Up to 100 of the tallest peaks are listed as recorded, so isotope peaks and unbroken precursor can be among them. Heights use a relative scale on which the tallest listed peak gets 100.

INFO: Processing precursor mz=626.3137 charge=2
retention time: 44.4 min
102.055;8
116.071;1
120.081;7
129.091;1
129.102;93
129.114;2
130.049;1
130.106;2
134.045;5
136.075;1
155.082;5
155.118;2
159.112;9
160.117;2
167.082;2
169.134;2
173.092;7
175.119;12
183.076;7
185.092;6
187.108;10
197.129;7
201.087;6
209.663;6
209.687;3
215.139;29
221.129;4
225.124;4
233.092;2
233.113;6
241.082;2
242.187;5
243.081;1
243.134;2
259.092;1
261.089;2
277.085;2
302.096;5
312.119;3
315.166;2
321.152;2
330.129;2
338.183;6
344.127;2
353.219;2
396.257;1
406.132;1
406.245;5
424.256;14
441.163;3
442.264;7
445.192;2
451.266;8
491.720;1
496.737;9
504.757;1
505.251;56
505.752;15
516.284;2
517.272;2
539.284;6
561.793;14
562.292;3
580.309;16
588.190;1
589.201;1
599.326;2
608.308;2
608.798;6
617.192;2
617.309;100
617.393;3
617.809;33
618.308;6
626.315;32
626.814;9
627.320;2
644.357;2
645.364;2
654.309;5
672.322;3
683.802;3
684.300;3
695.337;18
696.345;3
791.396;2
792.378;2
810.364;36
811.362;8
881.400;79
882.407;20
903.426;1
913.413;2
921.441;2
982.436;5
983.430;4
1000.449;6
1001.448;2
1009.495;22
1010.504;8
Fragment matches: 175.119 is y1 +R, 338.183 is y2 +Y, 451.266 is y3 +L, 580.309 is y4 +E, 695.337 is y5 +D, 810.364 is y6 +D, 881.400 is y7 +A, 1009.495 is y8 +K, 505.251 is y8++, 561.793 is y9++ +L, 243.134 is b2 +EL, 442.264 is b4 +KA, 672.322 is b6 +DD, 321.152 is y2-NH3, 496.737 is y8-NH3++, 225.124 is b2-H2O, 353.219 is b3-H2O, 424.256 is b4-H2O, 539.284 is b5-H2O, 654.309 is b6-H2O, 102.055 is a1, 215.139 is a2, 617.309 is p-H2O++, 626.315 is p++, 242.187 is internal LK, 302.096 is internal ADD, 315.166 is internal KAD, 129.114 is imm(R), 136.075 is imm(Y), 505.752 is y8++ isotope, 562.292 is y9++ isotope, 617.809 is p-H2O++ isotope, 618.308 is p-H2O++ 2nd isotope, 626.814 is p++ isotope, 627.320 is p++ 2nd isotope, 696.345 is y5 isotope, 811.362 is y6 isotope, 882.407 is y7 isotope, 1010.504 is y8 isotope
Sequences that fit:
1) ELKADDELYR (confidence 0.99)
Modified residues: none; Calculated monoisotopic mass: 1250.6143 Da; Precursor error: -1.1 ppm; Cleavages seen: 9 of 9; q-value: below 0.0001; Protein: Peroxisomal membrane protein 11E (PEX11E, Q84JW1); Position in protein: 158-167; Protein's organism: Arabidopsis thaliana; Residues whose order the peaks leave open: none

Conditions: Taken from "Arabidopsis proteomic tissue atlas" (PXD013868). Taxon: Arabidopsis thaliana. Conditions of this sample: strain: Columbia-0; genotype: wild type. The protease here was trypsin. Fragmentation: HCD; instrument: Q Exactive HF.